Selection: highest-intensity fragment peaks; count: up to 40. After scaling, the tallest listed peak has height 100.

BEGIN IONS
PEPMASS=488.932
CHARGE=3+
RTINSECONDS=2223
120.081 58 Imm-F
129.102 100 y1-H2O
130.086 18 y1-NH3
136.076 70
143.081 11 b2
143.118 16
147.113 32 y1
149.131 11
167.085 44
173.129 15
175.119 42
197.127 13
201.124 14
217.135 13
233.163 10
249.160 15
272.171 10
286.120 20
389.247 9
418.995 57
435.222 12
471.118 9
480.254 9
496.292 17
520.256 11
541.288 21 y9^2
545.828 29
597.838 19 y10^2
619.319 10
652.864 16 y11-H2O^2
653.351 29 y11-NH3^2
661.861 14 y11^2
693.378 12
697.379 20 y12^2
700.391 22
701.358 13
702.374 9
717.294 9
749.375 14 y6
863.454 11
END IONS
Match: AAQLGFKTVC[+57.0215]IEK
Estimated confidence: 99%
PTMs: carbamidomethylation on C10
Formula: C65H109N17O19S
Theoretical neutral mass: 1463.7806 Da
Share of listed intensity explained: 40%
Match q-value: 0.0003
Protein: Dihydrolipoyl dehydrogenase, mitochondrial (DLD, P09622)
Order not shown by the fragments: G5-K7, T8-E12

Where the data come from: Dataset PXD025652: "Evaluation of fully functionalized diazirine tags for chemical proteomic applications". The sample analysed here came from Homo sapiens. Enzyme: trypsin. Acquired on Orbitrap Fusion Lumos with HCD.